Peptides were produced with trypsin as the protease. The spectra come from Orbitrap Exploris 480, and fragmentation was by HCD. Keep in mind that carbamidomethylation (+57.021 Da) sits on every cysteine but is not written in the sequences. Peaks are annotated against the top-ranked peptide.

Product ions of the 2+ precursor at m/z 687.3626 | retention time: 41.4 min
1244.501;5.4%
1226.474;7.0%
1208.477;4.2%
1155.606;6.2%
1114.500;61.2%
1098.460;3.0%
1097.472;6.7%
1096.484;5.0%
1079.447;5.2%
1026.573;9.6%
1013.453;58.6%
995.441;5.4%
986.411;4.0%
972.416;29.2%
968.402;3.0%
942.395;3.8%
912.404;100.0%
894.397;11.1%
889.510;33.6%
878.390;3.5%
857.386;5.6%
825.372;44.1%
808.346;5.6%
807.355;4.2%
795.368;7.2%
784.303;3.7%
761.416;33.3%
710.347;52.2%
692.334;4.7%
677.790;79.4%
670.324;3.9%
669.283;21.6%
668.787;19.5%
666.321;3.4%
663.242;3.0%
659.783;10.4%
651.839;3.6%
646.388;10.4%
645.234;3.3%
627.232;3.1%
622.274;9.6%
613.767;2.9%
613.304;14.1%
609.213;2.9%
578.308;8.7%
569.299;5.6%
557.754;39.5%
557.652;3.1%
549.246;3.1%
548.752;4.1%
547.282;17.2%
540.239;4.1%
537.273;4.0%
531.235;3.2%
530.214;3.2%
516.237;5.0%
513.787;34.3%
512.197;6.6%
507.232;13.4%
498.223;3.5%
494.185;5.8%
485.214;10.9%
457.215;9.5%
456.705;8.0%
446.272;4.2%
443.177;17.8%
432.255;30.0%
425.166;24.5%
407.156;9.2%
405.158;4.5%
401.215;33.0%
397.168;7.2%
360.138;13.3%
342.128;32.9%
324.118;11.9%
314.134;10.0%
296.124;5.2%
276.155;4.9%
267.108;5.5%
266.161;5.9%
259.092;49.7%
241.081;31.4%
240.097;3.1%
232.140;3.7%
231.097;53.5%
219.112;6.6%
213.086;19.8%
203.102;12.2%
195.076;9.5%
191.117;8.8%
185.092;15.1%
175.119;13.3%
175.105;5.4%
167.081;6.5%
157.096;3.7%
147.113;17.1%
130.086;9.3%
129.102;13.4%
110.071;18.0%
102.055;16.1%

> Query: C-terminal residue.
Arginine, symbol R.

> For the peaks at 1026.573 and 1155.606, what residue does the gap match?
A residue mass of 129.043, that of glutamate (E), matches the observed gap of 129.033.

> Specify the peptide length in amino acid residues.
A total of 12 residues.

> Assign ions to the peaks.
{"175.119": "y1", "232.140": "y2", "446.272": "y4", "646.388": "y6", "761.416": "y7", "889.510": "y8", "1026.573": "y9", "513.787": "y9++", "1155.606": "y10", "578.308": "y10++", "651.839": "y11++", "219.112": "b2", "485.214": "b4", "613.304": "b5", "569.299": "y10-H2O++", "191.117": "a2", "102.055": "imm(E)", "110.071": "imm(H)"}

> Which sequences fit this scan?
AFEHKDTVTIGR
Match confidence: 0.99

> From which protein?
Adenylosuccinate lyase (purB, Q1MG34, Rhizobium johnstonii), residues 131 to 142; it is shared, with other genes numbering 14.